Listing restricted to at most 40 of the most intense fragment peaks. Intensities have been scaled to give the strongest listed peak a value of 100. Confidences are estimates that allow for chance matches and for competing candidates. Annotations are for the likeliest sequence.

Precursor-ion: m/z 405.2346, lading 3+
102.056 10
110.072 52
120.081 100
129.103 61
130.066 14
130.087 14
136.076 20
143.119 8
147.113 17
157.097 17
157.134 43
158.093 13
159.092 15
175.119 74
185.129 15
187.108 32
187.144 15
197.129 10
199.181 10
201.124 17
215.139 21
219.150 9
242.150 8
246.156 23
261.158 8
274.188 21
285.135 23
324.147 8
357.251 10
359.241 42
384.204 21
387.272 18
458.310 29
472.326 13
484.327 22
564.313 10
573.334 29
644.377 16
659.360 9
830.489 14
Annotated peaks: y1 +R 175.119; y2 +A 246.156; y3 +I 359.241; y4 +I 472.326; y7 +WAT 830.489; b3 +VFH 384.204; y1-NH3 158.093; a2 219.150; TI-CO internal 187.144; TI-H2O internal 197.129; TI internal 215.139; FH internal 285.135; HW internal 324.147; imm H 110.072; imm F 120.081; imm W 159.092
First choice: VFHWATIIAR
Confidence: 0.90
Formula: C59H88N16O12 | Intensity explained: 50% | Cleavages seen: 5 of 9 | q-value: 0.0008 | From protein: Cyanamide hydratase (NCU04466, Q7RYE1) | Protein positions: 72-81 | Protein's organism: Neurospora crassa | Precursor neutral mass: 1212.682 Da
Probable co-eluting peptide: AIGVEVADALVR [z=3] - b2 185.129; b3 242.150; y2 274.188; y3 387.272; y4 458.310; y5 573.334; y6 644.377

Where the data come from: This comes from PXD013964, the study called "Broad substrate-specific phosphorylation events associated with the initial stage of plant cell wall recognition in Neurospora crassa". Sample organism: Neurospora crassa. Sample details: strain: FGSC 2489; genotype: wild type; medium: Vogel's salts, pre-grown on 2% sucrose; treatment: cellobiose; dose: 0.5%; time: 2 minute. Protein cleavage by trypsin. The mass spectrometer was Q Exactive.